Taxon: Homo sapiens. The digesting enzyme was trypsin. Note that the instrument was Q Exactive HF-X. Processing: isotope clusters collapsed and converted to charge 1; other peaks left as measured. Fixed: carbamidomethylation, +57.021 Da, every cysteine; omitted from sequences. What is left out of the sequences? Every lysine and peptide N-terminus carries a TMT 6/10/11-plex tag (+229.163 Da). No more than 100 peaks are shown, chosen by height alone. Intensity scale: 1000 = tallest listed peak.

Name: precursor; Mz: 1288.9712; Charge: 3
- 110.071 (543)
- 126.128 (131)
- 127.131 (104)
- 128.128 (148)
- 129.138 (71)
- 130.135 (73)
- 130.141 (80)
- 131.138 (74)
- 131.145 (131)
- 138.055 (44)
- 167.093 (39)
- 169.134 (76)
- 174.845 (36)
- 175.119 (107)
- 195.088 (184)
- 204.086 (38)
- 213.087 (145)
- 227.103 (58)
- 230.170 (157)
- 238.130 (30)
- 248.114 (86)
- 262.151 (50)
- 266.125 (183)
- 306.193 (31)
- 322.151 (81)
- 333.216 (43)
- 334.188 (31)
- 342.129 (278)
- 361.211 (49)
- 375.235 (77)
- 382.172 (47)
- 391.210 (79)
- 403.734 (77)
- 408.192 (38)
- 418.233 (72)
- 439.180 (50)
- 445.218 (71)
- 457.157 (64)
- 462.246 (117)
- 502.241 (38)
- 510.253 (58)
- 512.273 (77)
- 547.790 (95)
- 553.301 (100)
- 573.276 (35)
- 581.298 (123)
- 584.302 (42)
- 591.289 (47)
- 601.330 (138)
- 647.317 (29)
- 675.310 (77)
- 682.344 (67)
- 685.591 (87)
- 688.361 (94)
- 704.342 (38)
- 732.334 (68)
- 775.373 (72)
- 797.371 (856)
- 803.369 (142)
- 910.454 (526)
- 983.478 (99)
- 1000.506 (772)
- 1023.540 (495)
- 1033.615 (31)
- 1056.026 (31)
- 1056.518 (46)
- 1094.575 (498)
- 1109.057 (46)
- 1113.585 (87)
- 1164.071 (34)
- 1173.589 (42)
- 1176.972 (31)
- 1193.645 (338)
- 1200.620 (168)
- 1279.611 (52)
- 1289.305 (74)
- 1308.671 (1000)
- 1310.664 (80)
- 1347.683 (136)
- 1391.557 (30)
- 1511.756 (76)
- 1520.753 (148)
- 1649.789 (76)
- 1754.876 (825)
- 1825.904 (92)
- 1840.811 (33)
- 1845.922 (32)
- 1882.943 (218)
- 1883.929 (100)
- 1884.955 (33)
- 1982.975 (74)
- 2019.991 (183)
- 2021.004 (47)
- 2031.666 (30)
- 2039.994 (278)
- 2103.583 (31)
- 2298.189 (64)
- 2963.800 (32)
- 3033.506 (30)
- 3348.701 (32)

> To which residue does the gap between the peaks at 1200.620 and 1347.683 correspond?
The gap amounts to 147.063; the matching residue is phenylalanine (F) at residue mass 147.068.

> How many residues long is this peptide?
33 residues long.

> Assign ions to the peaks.
110.071 -> immonium H | 126.128 -> reporter ion | 127.131 -> reporter ion | 128.128 -> reporter ion | 129.138 -> reporter ion | 130.135 -> reporter ion | 130.141 -> reporter ion | 131.138 -> reporter ion | 131.145 -> reporter ion | 167.093 -> HG-CO internal | 175.119 -> y1 | 195.088 -> HG internal | 213.087 -> DP internal | 227.103 -> EP internal | 230.170 -> cleaved tag | 262.151 -> y2 | 266.125 -> HGA internal | 333.216 -> a1 | 334.188 -> PVH internal | 342.129 -> PDE internal | 361.211 -> b1 | 375.235 -> y3 | 391.210 -> PVHG internal | 408.192 -> PFY internal | 418.233 -> b2 | 439.180 -> PDEP internal | 457.157 -> DPDE internal | 462.246 -> PVHGA internal | 553.301 -> a3 | 581.298 -> b3 | 584.302 -> y5-NH3 | 601.330 -> y5 | 675.310 -> PDEPVH internal | 682.344 -> b4 | 688.361 -> y6 | 797.371 -> b5 | 910.454 -> b6 | 983.478 -> y9-NH3 | 1000.506 -> y9 | 1023.540 -> b7 | 1056.026 -> b18++ | 1056.518 -> b18++ iso1 | 1094.575 -> b8 | 1113.585 -> y10 | 1164.071 -> y21-H2O++ | 1193.645 -> b9 | 1200.620 -> y11 | 1308.671 -> b10 | 1347.683 -> y12 | 1520.753 -> b12 | 1649.789 -> b13 | 1754.876 -> y15 | 1825.904 -> y16 | 1845.922 -> b15 | 1882.943 -> y17 | 1982.975 -> b16 | 2019.991 -> y18 | 2021.004 -> y18 iso1 | 2039.994 -> b17

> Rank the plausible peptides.
* MGYTDILAVDPDEPVHGAPFYFSLPNTSPEISR - 0.99

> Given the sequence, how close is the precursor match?
Against the calculated m/z of 1288.9713, the error is 0.0 ppm.